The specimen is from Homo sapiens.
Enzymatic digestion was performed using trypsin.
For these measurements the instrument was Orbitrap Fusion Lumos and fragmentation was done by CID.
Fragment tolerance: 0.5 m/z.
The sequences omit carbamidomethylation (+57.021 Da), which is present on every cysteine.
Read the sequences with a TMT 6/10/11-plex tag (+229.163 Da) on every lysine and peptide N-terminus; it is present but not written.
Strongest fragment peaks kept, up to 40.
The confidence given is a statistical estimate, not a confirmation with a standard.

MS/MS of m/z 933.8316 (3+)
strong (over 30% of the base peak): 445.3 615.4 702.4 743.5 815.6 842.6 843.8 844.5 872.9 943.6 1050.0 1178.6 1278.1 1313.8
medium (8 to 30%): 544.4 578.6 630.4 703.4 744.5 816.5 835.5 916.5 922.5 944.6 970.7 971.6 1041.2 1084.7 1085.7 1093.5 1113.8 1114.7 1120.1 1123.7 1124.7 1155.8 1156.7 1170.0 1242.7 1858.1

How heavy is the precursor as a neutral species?
Take the m/z, subtract 1.00728, multiply what remains by 3, and you get 2798.473 Da.

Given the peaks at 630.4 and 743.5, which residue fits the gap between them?
Gap of 113.1 observed, consistent with residue mass 113.1 for leucine or isoleucine (L/I).

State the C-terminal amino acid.
That is arginine (R).

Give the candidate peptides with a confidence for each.
SLEAIVQNASSDNQGIQLSAVQAAR (99%)

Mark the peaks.
y_4 445.3
y_5 544.4
b_9^2+ 578.6
y_6 615.4
b_4 630.4
y_7 702.4
y_7 13C 703.4
b_5 743.5
b_5 13C 744.5
y_8 815.6
y_8 13C 816.5
b_6 842.6
b_14^2+ 843.8
b_15^2+ 872.9
y_9 943.6
y_9 13C 944.6
b_7 970.7
b_7 13C 971.6
b_18^2+ 1050.0
b_8 1084.7
b_19^2+ 1093.5
y_11 1113.8
y_11 13C 1114.7
b_9 1155.8
b_9 13C 1156.7
b_21^2+ 1178.6
b_10 1242.7
b_23^2+ 1278.1

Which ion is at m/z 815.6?
Assignment for m/z 815.6: y_8, i.e. the last 8 residues (LSAVQAAR), charge 1+.

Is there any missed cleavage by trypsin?
No missed sites.

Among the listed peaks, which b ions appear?
b4, b5, b6, b7, b8, b9, b10, b14, b15, b18, b19, b21 and b23.

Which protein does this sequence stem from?
Importin subunit alpha-3 (KPNA4, O00629), residues 72 to 96.